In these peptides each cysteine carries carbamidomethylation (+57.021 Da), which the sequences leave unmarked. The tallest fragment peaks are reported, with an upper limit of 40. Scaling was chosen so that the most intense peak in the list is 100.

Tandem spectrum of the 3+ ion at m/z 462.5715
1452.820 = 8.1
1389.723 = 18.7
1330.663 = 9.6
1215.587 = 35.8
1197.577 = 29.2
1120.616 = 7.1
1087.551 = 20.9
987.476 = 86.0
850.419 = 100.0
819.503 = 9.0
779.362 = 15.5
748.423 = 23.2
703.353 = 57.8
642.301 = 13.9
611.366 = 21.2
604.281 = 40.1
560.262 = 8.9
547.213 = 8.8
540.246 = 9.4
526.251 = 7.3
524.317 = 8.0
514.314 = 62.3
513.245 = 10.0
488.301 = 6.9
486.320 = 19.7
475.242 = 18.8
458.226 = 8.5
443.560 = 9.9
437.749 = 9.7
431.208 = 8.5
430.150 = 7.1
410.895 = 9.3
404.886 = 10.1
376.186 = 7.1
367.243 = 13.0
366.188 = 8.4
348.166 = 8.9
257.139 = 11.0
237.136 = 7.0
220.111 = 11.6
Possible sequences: {"GLEVHFVEHYR": "firm"}
PTMs: none; Chemical formula: C64H92N18O17; Monoisotopic mass: 1384.6888 Da; Matched intensity: 51%; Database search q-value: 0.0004; Source protein: Lon protease homolog, mitochondrial (Lonp1, Q8CGK3); Species: Mus musculus; Measured neutral mass: 1384.693 Da; Termini: one end was not made by the enzyme; Residues the ladder does not order: E3-V4, H9-R11
Marked peaks:
1452.820 = 8.1 "unknown"
1389.723 = 18.7 "unknown"
1330.663 = 9.6 "unknown"
1215.587 = 35.8 "y9+"
1197.577 = 29.2 "y9-H2O+"
1120.616 = 7.1 "unknown"
1087.551 = 20.9 "unknown"
987.476 = 86.0 "y7+"
850.419 = 100.0 "y6+"
819.503 = 9.0 "unknown"
779.362 = 15.5 "unknown"
748.423 = 23.2 "unknown"
703.353 = 57.8 "y5+"
642.301 = 13.9 "unknown"
611.366 = 21.2 "unknown"
604.281 = 40.1 "y4+"
560.262 = 8.9 "unknown"
547.213 = 8.8 "unknown"
540.246 = 9.4 "unknown"
526.251 = 7.3 "unknown"
524.317 = 8.0 "unknown"
514.314 = 62.3 "unknown"
513.245 = 10.0 "EVHF internal"
488.301 = 6.9 "unknown"
486.320 = 19.7 "unknown"
475.242 = 18.8 "y3+"
458.226 = 8.5 "unknown"
443.560 = 9.9 "y10+++"
437.749 = 9.7 "unknown"
431.208 = 8.5 "unknown"
430.150 = 7.1 "unknown"
410.895 = 9.3 "unknown"
404.886 = 10.1 "unknown"
376.186 = 7.1 "FVE internal"
367.243 = 13.0 "unknown"
366.188 = 8.4 "unknown"
348.166 = 8.9 "unknown"
257.139 = 11.0 "unknown"
237.136 = 7.0 "VH internal"
220.111 = 11.6 "unknown"

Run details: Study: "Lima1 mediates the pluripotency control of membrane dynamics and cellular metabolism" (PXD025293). The sample was sourced from Mus musculus. Sample conditions: treatment: proximity-dependent biotinylation of Lima1 interactors; extract: anti-biotin antibody enrichment of biotinylated peptides. Protease: trypsin. Tandem mass spectra were obtained on timsTOF Pro. Peaks come from MaxQuant's processed lists, in which most multiply charged fragments are given as 1+.